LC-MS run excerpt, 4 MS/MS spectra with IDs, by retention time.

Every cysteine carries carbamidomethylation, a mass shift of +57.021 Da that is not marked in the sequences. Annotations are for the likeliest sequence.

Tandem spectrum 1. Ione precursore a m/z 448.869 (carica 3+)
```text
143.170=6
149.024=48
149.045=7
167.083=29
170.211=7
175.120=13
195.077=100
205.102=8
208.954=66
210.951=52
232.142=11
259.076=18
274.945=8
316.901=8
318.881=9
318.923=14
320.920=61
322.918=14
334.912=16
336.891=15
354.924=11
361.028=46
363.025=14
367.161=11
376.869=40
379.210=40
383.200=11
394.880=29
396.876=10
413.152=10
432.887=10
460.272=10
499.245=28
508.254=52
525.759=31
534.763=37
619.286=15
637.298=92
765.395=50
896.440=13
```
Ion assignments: 175.120 (y1); 232.142 (y2); 379.210 (y3); 508.254 (y4); 637.298 (y5); 765.395 (y6); 383.200 (y6(2+)); 896.440 (y7); 499.245 (y8(2+)); 534.763 (y9(2+)); 619.286 (y5-H2O); 525.759 (y9-H2O(2+)); 259.076 (b2-H2O)
Possible identities:
1) EM[Oxidation]ATMKEEFGR | almost certain, 99%
Modifications: oxidation on M2
Elemental formula: C55H89N15O20S2
Calculated monoisotopic mass: 1343.5850 Da
Matched intensity: 38%

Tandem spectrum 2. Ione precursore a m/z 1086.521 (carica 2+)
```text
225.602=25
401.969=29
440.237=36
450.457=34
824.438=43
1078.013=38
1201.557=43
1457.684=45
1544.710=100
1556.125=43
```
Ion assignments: 440.237 (y3); 824.438 (y7); 1201.557 (y10); 1457.684 (y13); 1544.710 (y14); 1078.013 (prec-NH3(2+))
Possible identities:
1) QLSADLSGQAFDDALAEHQR | highly likely, 90%
Modifications: none
Elemental formula: C91H142N28O34
Calculated monoisotopic mass: 2171.0243 Da
Matched intensity: 70%

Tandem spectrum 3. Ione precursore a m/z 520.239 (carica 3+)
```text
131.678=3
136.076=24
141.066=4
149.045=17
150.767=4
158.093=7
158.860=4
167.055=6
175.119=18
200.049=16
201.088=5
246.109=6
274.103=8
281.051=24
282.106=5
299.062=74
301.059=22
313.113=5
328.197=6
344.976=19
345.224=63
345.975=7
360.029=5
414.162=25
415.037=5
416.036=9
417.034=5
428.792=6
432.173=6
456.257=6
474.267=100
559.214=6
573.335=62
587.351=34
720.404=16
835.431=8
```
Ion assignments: 175.119 (y1); 345.224 (y3); 474.267 (y4); 587.351 (y5); 158.093 (y1-NH3); 328.197 (y3-NH3); 456.257 (y4-H2O); 136.076 (Imm-Y)
Possible identities:
1) DQGTYEDYLEGLR | highly likely, 90%
Modifications: none
Elemental formula: C67H99N17O26
Calculated monoisotopic mass: 1557.6947 Da
Matched intensity: 40%

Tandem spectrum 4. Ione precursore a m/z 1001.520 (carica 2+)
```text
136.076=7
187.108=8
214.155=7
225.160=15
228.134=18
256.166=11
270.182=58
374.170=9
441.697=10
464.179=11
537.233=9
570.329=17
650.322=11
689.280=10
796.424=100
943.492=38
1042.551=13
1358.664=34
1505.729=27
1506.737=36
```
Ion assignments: 570.329 (y4); 796.424 (y6); 943.492 (y7); 1358.664 (y11); 1505.729 (y12); 270.182 (b3); 228.134 (int(VQ)); 256.166 (int(GVV)); 374.170 (int(FPE)); 464.179 (int(FSND)); 537.233 (int(PEFY)); 650.322 (int(PEFYL)); 136.076 (Imm-Y); 1506.737 (y12 isotope)
Possible identities:
1) IGVVQFSNDVFPEFYLK | highly likely, 90%
Modifications: none
Elemental formula: C97H140N20O26
Calculated monoisotopic mass: 2001.0248 Da
Matched intensity: 86%

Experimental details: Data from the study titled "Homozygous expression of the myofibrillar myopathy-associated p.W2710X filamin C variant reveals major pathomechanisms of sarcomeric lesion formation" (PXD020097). Biological source: Mus musculus. Recorded for this sample: material: soleus muscle fiber sarcoplasm, laser-microdissected; extract: tryptic digest. Enzyme used for proteolysis: trypsin. The experiment used Q Exactive as its mass spectrometer.